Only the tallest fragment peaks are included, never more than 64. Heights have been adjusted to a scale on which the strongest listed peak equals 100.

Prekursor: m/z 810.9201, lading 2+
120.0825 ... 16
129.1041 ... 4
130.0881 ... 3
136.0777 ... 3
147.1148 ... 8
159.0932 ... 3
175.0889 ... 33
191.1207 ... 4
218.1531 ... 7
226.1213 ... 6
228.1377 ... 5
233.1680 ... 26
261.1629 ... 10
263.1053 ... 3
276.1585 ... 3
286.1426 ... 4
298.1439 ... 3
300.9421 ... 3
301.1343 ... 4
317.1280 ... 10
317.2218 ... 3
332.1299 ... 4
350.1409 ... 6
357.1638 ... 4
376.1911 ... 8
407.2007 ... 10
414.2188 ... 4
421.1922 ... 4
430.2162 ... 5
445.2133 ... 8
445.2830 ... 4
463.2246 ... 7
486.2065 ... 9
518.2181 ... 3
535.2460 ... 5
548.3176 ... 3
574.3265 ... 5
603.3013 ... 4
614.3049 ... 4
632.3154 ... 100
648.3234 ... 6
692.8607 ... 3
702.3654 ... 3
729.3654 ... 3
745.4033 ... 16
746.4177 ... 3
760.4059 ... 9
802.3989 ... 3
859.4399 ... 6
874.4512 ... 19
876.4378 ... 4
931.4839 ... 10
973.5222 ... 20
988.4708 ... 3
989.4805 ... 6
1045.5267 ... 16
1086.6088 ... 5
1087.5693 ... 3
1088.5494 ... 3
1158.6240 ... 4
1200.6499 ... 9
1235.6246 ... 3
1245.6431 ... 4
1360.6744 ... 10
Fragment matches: imm(F) 120.0825; y1-18 129.1041; y1-17 130.0881; y1 147.1148; imm(W) 159.0932; PQ internal 226.1213; LN internal 228.1377; a2 233.1680; b2 261.1629; FD internal 263.1053; y2 276.1585; NW internal 301.1343; FDS-18 internal 332.1299; FDS internal 350.1409; PQM internal 357.1638; b3 376.1911; y3 407.2007; LNW internal 414.2188; b4-18 445.2133; b4 463.2246; PQME internal 486.2065; y5-18 614.3049; y5 632.3154; y6 745.4033; parent-17(2+) 802.3989; b7 876.4378; y7 931.4839; y8 1045.5267; y10 1245.6431; y11 1360.6744
Candidates:
  IFDSLNWIPQMEK	99%
Calculated mass: 1619.8018 Da | Precursor mass error: +14.7 ppm | Explained intensity: 60% | Bond coverage: 10 of 12 | Neutral mass: 1619.826 Da | Order not fixed by the main ion series: I1-F2, P9-Q10

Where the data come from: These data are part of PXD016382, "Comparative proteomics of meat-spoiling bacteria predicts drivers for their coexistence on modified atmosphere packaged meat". Conditions of this sample: material: bacterial cells; medium: meat simulation medium; time: exponential growth phase. The digestion used trypsin. Which instrument and fragmentation? Q Exactive HF-X and HCD.